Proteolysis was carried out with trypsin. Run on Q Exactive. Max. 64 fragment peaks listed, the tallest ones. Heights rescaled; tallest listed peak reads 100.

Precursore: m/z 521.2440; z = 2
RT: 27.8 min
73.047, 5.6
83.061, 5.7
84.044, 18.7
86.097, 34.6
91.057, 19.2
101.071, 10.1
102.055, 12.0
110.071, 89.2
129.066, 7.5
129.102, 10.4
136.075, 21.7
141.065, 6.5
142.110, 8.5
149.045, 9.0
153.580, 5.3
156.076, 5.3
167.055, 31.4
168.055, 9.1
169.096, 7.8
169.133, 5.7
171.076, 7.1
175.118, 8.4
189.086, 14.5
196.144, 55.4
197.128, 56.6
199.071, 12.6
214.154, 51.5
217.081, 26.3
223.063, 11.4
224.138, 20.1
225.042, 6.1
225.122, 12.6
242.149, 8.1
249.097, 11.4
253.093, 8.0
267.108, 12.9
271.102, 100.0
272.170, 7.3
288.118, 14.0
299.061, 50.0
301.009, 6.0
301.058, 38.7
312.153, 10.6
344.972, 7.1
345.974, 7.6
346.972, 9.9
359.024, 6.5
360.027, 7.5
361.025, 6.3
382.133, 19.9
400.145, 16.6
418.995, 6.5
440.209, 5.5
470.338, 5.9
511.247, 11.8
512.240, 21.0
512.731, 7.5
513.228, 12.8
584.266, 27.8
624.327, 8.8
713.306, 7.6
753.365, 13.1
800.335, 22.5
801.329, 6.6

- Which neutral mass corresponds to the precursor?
  Neutral mass = 2 × (m/z − 1.00728) = 1040.473 Da.

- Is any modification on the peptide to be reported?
  None to report.

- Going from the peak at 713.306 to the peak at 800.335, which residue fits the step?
  The peaks are 87.029 apart, matching serine (S) with residue mass 87.032.

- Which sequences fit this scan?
  QLSEALEHD [0.99]

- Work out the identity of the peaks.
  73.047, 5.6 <?>
83.061, 5.7 <?>
84.044, 18.7 <imm(E-18)>
86.097, 34.6 <imm(L/I)>
91.057, 19.2 <?>
101.071, 10.1 <a1>
102.055, 12.0 <imm(E)>
110.071, 89.2 <imm(H)>
129.066, 7.5 <?>
129.102, 10.4 <?>
136.075, 21.7 <?>
141.065, 6.5 <?>
142.110, 8.5 <?>
149.045, 9.0 <?>
153.580, 5.3 <?>
156.076, 5.3 <?>
167.055, 31.4 <?>
168.055, 9.1 <?>
169.096, 7.8 <?>
169.133, 5.7 <?>
171.076, 7.1 <?>
175.118, 8.4 <?>
189.086, 14.5 <int. SE-28>
196.144, 55.4 <?>
197.128, 56.6 <?>
199.071, 12.6 <int. SE-18>
214.154, 51.5 <a2>
217.081, 26.3 <int. SE>
223.063, 11.4 <?>
224.138, 20.1 <b2-18>
225.042, 6.1 <?>
225.122, 12.6 <b2-17>
242.149, 8.1 <b2>
249.097, 11.4 <int. EH-18>
253.093, 8.0 <y2-18>
267.108, 12.9 <int. EH>
271.102, 100.0 <y2>
272.170, 7.3 <?>
288.118, 14.0 <int. SEA>
299.061, 50.0 <?>
301.009, 6.0 <?>
301.058, 38.7 <?>
312.153, 10.6 <b3-17>
344.972, 7.1 <?>
345.974, 7.6 <?>
346.972, 9.9 <?>
359.024, 6.5 <?>
360.027, 7.5 <?>
361.025, 6.3 <?>
382.133, 19.9 <y3-18>
400.145, 16.6 <y3>
418.995, 6.5 <?>
440.209, 5.5 <b4-18>
470.338, 5.9 <?>
511.247, 11.8 <b5-18>
512.240, 21.0 <precursor-18^2>
512.731, 7.5 <precursor-17^2>
513.228, 12.8 <y4>
584.266, 27.8 <y5>
624.327, 8.8 <b6-18>
713.306, 7.6 <y6>
753.365, 13.1 <?>
800.335, 22.5 <y7>
801.329, 6.6 <?>

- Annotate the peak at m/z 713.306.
  The peak at m/z 713.306 is the ion y6, which here means the last 6 residues (EALEHD), charge 1+.

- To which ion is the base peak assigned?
  Ion y2 is the peak at m/z 271.102: the last 2 residues (HD), charge 1+.